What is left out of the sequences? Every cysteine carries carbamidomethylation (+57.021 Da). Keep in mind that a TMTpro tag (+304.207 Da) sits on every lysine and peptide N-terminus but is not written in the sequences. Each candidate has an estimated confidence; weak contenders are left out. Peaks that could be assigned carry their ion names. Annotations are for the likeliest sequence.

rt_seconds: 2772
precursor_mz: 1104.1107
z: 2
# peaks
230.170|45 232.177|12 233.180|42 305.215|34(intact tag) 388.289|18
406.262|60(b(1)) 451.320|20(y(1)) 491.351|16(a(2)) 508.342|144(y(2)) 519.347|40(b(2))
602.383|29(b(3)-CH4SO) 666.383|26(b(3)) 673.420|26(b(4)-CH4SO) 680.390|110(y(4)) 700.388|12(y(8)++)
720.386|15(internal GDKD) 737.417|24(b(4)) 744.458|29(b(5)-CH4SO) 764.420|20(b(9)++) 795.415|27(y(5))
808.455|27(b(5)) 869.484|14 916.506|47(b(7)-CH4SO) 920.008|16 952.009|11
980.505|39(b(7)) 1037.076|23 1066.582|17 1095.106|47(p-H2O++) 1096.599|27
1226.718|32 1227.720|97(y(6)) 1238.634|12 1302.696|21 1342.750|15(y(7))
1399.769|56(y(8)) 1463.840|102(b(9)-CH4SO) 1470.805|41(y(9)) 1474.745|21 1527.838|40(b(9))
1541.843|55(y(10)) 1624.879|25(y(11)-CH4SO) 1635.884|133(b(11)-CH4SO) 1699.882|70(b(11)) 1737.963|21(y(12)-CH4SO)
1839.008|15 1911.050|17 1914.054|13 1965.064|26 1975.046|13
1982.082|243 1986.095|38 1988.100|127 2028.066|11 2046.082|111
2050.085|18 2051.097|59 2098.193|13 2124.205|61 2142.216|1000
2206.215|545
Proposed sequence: TLM[+15.9949]AAGDKDGDGK
Estimated probability: 0.99
Chemical formula: C75[13C]21H162N18[15N]6O31S; Calculated mass: 2206.2085 Da; Matched intensity: 36%; Backbone bonds with an ion: 11 of 12; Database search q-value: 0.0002; Protein match: Parvalbumin alpha (Pvalb, P02625); Observed mass: 2206.207 Da; Order taken from the database: G10-D11

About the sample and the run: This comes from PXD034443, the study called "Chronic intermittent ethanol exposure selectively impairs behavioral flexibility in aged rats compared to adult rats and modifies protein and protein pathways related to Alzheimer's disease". The sample comes from Rattus norvegicus. Sample details: material: hippocampus; time: young adult (8 weeks old at start); tmt mix: ethanol gavage and water gavage rats; fraction: 2. The digestion used trypsin. Measurements were performed with Q Exactive HF as the instrument.